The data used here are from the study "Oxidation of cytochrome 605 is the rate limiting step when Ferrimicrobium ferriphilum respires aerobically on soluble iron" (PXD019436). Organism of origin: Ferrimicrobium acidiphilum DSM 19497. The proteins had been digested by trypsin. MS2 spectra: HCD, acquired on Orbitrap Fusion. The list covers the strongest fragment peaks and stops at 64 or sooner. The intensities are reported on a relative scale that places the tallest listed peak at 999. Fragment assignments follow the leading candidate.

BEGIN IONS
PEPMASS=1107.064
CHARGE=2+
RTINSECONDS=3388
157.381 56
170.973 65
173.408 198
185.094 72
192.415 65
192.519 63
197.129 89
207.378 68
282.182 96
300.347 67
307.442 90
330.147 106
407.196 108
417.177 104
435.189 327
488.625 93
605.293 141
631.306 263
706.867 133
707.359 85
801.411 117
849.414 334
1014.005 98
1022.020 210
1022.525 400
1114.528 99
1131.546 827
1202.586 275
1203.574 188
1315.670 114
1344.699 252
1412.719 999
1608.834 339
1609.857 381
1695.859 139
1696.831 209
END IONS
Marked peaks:
849.414 y8
1131.546 y11
1202.586 y12
1315.670 y13
1412.719 y14
706.867 y14²⁺
1695.859 y17
1022.020 y20²⁺
605.293 b6
801.411 b8
1608.834 b16
1114.528 y11-NH3
185.094 internal-PS
197.129 internal-VP
282.182 internal-PLA
435.189 internal-PSYS
631.306 internal-PSYSPV
1022.525 y20²⁺+i
Candidate peptides:
#1 AVPSYSPVPLAPANPFADANSK [90%]
Modified residues: none; Chemical formula: C101H153N25O31; Matched intensity: 68%; Bonds covered: 9 of 21